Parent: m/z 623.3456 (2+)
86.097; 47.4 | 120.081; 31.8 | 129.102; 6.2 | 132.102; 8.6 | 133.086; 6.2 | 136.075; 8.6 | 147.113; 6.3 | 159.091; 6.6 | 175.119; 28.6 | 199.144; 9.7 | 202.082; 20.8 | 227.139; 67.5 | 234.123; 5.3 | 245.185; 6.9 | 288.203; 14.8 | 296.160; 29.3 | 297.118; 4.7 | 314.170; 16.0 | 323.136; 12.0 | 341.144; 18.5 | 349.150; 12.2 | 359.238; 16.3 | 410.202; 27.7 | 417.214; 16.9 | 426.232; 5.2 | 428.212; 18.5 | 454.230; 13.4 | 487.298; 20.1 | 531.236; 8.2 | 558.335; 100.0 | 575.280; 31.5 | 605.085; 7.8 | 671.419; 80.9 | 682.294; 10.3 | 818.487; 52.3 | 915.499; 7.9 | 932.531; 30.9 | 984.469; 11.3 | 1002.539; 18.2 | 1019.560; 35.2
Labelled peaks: y1 = 175.119, y2 = 288.203, y3 = 359.238, y4 = 487.298, y5 = 558.335, y6 = 671.419, y7 = 818.487, y8 = 932.531, y9 = 1019.560, b2 = 227.139, b3 = 314.170, b4 = 428.212, b5 = 575.280, y8-NH3 = 915.499, y9-NH3 = 1002.539, b3-H2O = 296.160, b4-H2O = 410.202, a2 = 199.144, internal SN = 202.082, internal SNF = 349.150, imm L/I = 86.097, imm F = 120.081
Leading candidate: [Formyl]-VVSNFIAQALR 0.85 / anything else 0.15
Modified residues: formylation on the N-terminus
Molecular formula: C56H92N16O16
Monoisotopic mass: 1244.6877 Da
Precursor mass error: -8.9 ppm
Share of listed intensity explained: 81%
Cleavages seen: 9 of 10
Neutral mass: 1244.677 Da

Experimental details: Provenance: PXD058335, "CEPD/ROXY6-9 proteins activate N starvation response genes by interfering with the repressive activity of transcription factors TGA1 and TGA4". The sample was prepared from Arabidopsis thaliana. Sample conditions: strain: Col-0; material: root; treatment: biotin 150 µM, 1 h; extract: streptavidin pull-down of biotinylated proteins. Proteolysis was carried out with trypsin. Measurements were performed with Q Exactive HF as the instrument. Note that fragments of known charge are reported as if singly charged.